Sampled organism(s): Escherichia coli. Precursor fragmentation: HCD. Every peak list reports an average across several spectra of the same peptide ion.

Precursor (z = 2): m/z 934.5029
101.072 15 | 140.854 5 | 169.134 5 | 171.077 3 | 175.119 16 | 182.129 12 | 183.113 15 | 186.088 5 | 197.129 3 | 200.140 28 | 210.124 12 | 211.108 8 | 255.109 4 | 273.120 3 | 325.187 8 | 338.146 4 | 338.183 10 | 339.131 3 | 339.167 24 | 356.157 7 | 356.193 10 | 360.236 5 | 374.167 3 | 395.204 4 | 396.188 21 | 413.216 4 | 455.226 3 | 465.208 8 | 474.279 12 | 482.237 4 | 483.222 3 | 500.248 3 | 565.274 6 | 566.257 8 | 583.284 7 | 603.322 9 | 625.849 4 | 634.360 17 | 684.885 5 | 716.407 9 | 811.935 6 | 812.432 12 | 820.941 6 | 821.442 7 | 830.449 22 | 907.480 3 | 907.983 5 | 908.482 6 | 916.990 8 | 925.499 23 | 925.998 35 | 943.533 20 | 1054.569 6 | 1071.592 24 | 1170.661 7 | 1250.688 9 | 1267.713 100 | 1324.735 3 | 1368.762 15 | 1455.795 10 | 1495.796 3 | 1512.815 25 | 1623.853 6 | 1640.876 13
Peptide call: QVQGSTPVQLNLENGKR, probability 99%
PTMs: none; Elemental formula: C78H134N26O27; Calculated monoisotopic mass: 1866.9912 Da; Backbone bonds with an ion: 14 of 16; From protein: Multidrug resistance protein MdtE (mdtE, P37636); Residues: 233-249; Protein's organism: Escherichia coli
Fragment annotation: a(1) = 101.07, int(PV-CO) = 169.13, y(1) = 175.12, int(QG) = 186.09, int(PV) = 197.13, a(2) = 200.14, b(2)-H2O = 210.12, b(2)-NH3 = 211.11, int(QGS-H2O) = 255.11, int(QGS) = 273.12, int(PVQ) = 325.19, b(3)-H2O = 338.18, b(3)-NH3 = 339.17, b(3) = 356.19, y(3) = 360.24, int(QGST) = 374.17, b(4)-H2O = 395.20, b(4)-NH3 = 396.19, b(4) = 413.22, y(4) = 474.28, b(5)-H2O = 482.24, b(5)-NH3 = 483.22, b(5) = 500.25, b(6)-H2O = 583.28, y(5) = 603.32, y(11)-NH3(2+) = 625.85, y(11)(2+) = 634.36, y(12)(2+) = 684.89, y(6) = 716.41, y(15)-H2O(2+) = 811.94, y(7)-H2O = 812.43, y(15)(2+) = 820.94, y(15)(2+) isotope = 821.44, y(7) = 830.45, parent-NH3(2+) = 926.00, y(8) = 943.53, y(9)-NH3 = 1054.57, y(9) = 1071.59, y(10) = 1170.66, y(11)-NH3 = 1250.69, y(11) = 1267.71, y(12) = 1368.76, y(13) = 1455.80, y(14)-NH3 = 1495.80, y(14) = 1512.82, y(15)-NH3 = 1623.85, y(15) = 1640.88